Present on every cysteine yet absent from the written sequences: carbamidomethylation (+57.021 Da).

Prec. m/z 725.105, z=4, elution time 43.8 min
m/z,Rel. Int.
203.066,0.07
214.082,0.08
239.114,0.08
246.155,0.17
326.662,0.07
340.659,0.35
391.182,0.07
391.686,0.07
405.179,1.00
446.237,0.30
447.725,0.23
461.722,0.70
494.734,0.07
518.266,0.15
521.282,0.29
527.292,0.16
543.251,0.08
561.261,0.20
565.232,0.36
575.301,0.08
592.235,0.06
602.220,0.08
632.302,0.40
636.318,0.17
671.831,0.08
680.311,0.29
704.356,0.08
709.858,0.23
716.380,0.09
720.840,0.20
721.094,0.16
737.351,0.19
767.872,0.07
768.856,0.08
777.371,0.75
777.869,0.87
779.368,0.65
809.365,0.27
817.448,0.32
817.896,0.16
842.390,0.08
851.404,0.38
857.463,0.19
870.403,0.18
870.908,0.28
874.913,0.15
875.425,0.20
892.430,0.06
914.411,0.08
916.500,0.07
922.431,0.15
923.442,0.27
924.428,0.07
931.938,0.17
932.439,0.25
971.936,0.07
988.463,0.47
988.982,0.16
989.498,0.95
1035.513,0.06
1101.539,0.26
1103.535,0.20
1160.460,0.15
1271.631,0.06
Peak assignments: b5^2 340.659 | b6^2 405.179 | b7^2 461.722 | y8^2 494.734 | b8^2 518.266 | y4 521.282 | b4 543.251 | b10^2 632.302 | y5 636.318 | b5 680.311 | y12^2 709.858 | precursor-NH3^4 720.840 | precursor-NH3^4 iso1 721.094 | y6 737.351 | b6 809.365 | y14^2 817.896 | b14^2 842.390 | y7 851.404 | y15^2 874.913 | b7 922.431 | y23^3 923.442 | y16^2 931.938 | y16^2 iso1 932.439 | y8 988.463 | b8 1035.513 | y9 1101.539 | y11 1271.631
Candidate: ERQEHELINNTDFGLLHNTDFAQR
Estimated probability: 99%
Other contenders: none close
Calculated mass: 2896.3852 Da | Bond coverage: 17 of 23 | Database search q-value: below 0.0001
Probably mixed in: GSSDSWPDTHNPLFADAEAR (3+, m/z 724.99): y2 246.155 | y4 446.237 | y5 561.261 | y7 779.368 | y9 989.498

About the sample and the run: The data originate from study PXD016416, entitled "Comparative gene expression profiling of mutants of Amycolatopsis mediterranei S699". This sample is of Amycolatopsis mediterranei S699 origin. Conditions of this sample: material: cells. Protein cleavage by trypsin. Acquisition was done on Q Exactive.